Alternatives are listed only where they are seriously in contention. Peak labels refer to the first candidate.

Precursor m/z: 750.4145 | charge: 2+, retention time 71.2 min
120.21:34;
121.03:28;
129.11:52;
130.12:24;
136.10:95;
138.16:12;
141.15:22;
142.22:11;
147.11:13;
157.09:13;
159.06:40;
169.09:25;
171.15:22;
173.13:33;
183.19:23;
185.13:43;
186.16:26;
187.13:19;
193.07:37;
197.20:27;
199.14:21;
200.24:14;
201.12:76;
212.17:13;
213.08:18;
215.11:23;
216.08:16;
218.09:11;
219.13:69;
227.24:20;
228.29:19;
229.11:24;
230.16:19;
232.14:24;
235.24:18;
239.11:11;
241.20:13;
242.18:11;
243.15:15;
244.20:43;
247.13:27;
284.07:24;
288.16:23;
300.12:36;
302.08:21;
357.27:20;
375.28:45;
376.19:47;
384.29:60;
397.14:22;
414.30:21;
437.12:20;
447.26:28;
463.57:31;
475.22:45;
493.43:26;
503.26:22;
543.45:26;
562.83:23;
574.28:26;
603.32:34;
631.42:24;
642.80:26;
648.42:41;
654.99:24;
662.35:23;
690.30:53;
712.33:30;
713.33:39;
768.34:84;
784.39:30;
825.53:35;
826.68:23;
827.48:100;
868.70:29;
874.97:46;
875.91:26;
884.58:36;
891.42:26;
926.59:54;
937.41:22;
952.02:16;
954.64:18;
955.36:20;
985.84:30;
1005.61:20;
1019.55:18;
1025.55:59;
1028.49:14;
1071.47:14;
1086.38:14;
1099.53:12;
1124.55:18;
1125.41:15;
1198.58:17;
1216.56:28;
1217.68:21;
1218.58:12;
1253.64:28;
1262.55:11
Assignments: 375.28 (y3 +ISR); 603.32 (y5 +LD); 690.30 (y6 +S); 827.48 (y7 +H); 414.30 (y7^2); 926.59 (y8 +V); 1025.55 (y9 +V); 1124.55 (y10 +V); 562.83 (y10^2); 1253.64 (y11 +E); 247.13 (b2 +VF); 376.19 (b3 +E); 475.22 (b4 +V); 574.28 (b5 +V); 157.09 (y1-H2O); 357.27 (y3-H2O); 229.11 (b2-H2O); 219.13 (a2); 447.26 (a4); 120.21 (imm. F); 1125.41 (y10+i)
Assignment: VFEVVVHSLDISR (0.99)
Modifications: none | Elemental formula: C68H110N18O20 | Mass error: +0.0 ppm | Cleavages seen: 8 of 12 | Protein match: Mycothiol-dependent maleylpyruvate isomerase metal-binding domain-containing protein (MSMEI_5527, I7G8I6) | Protein positions: 138-150 | Residues whose order the peaks leave open: V1-F2, L9-D10, I11-R13

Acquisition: Sample organism: Mycolicibacterium smegmatis. Experimental condition: material: whole cells; medium: Middlebrook 7H9; time: mid-exponential phase (OD600 0.8); genotype: nagA deletion mutant. The protein sample was treated with trypsin for digestion. The experiment used Orbitrap Fusion as its mass spectrometer. Fragment tolerance: 0.5 m/z.